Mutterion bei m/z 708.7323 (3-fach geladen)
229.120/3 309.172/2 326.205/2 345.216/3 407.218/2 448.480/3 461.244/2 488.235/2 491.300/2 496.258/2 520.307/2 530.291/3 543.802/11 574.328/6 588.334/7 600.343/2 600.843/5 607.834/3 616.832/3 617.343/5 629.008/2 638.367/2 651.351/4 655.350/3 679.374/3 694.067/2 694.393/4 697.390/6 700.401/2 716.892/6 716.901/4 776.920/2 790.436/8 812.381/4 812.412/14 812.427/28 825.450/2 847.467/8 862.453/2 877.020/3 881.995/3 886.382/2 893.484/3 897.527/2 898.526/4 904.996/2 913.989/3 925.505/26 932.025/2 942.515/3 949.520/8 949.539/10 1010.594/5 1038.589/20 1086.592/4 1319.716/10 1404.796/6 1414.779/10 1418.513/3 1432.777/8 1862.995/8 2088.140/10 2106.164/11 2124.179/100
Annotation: {"345.216": "y3 +TPK", "949.539": "y9", "1086.592": "y10 +H", "543.802": "y10++", "600.343": "y11++ +L", "697.390": "b6", "812.427": "b7 +D", "925.505": "b8 +L", "1038.589": "b9 +L", "588.334": "b10++ +H", "616.832": "b11++ +G", "1319.716": "b12 +S", "1432.777": "b13 +L", "716.901": "b13++", "790.436": "b14++ +F", "862.453": "y16-NH3++", "496.258": "b4-NH3", "607.834": "b11-H2O++", "651.351": "b12-H2O++", "1414.779": "b13-H2O", "881.995": "b16-NH3++", "1862.995": "b17-H2O", "932.025": "b17-H2O++", "1404.796": "a13", "2124.179": "parent", "229.120": "int(LD)"}
Ranking:
- [+57.0215]-LRGEALDLLHGSLFLSTPK (confidence 60%)
- LRGE[+57.0215]ALDLLHGSLFLSTPK (confidence 5%)
Neutral mass: 2123.175 Da

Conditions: Sampled organism(s): Mus musculus. Sample conditions: method: nanoLC-MS/MS, timsTOF Pro. Protein digestion was performed with trypsin.